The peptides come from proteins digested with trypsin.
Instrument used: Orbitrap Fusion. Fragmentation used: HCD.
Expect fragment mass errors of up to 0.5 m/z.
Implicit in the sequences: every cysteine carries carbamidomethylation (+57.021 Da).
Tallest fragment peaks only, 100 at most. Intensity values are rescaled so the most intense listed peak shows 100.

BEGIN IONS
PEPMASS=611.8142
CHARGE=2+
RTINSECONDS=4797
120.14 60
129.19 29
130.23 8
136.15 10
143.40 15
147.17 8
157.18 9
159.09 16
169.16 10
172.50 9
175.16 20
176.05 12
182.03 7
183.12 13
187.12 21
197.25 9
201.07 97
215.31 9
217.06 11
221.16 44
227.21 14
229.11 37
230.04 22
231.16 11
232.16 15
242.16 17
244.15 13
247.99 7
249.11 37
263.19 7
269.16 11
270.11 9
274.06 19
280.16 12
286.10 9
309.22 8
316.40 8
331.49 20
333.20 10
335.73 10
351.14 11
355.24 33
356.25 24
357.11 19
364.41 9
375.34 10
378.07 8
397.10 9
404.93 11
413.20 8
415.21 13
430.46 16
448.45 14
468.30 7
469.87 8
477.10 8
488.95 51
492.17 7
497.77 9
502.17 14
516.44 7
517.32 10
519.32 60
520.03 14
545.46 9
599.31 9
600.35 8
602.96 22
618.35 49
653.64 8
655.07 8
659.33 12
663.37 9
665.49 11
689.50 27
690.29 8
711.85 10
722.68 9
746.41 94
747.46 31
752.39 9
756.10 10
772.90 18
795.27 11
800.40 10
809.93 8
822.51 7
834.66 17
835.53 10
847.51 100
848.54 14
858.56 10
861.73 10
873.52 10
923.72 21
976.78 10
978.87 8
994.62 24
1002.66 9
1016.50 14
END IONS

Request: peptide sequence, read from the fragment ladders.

Taking the precursor at m/z 611.8142 with its charge of 2+, we get a neutral mass of 1221.614 Da.

With water plus a proton (19.018) as the starting point, the y ladder from the C-terminus reads:
y1 175.16: +156.14 = R
y2 232.16: +57.00 = G
y3 333.20: +101.04 = T
y4 519.32: +186.12 = W
y5 618.35: +99.03 = V
y6 689.50: +71.15 = A
y7 746.41: +56.91 = G
y8 847.51: +101.10 = T
y9 994.62: +147.11 = F
Subtracting the last y ion from MH+: 228.00 = possibly D + L/I, or E + V, or M + P, or N + N (order not shown)

Combined: {228.00}FTGAVWTGR. These steps give only the mass of each gap.

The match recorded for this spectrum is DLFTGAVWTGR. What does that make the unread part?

DL accounts for the 228.00 gap (calc. 228.111).
Its calculated mass is 1221.614 Da, and the precursor gives 1221.614.

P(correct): 99%
Identified fragments:
120.14	imm(F)
157.18	y1-H2O
159.09	imm(W)
175.16	y1
201.07	a2
229.11	b2
232.16	y2
333.20	y3
488.95	y9-H2O 2+
497.77	y9 2+
516.44	b5-H2O
519.32	y4
602.96	prec-H2O 2+
618.35	y5
689.50	y6
746.41	y7
747.46	y7 13C
847.51	y8
848.54	y8 13C
994.62	y9